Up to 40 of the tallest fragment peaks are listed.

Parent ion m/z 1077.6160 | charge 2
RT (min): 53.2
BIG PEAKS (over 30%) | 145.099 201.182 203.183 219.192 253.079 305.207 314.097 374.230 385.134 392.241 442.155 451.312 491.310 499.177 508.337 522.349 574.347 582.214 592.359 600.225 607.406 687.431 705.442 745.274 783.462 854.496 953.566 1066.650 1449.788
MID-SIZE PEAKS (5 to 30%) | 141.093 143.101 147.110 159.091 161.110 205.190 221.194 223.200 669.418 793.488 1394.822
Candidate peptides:
1. (itraq8)-SVTLPDTITEWVGK(itraq8)	confident, 99%
Precursor mass error: -0.9 ppm
Backbone bonds with an ion: 8 of 13
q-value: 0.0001
Neutral mass: 2153.217 Da
Specificity: one end was not made by the enzyme
Peak labels: 451.312 is y1, 705.442 is b4, 508.337 is y2, 592.359 is b3, 392.241 is b1, 574.347 is b3-H2O, 491.310 is b2, 687.431 is b4-H2O, 1449.788 is y10, 607.406 is y3, 793.488 is y4, 159.091 is imm. W

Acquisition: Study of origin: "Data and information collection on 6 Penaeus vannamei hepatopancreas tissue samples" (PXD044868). The sample was taken from Penaeus vannamei. Sample details: material: hepatopancreas; treatment: white spot syndrome virus infection; time: 12 h post infection. The protease used was trypsin. Instrument of acquisition: Q Exactive HF.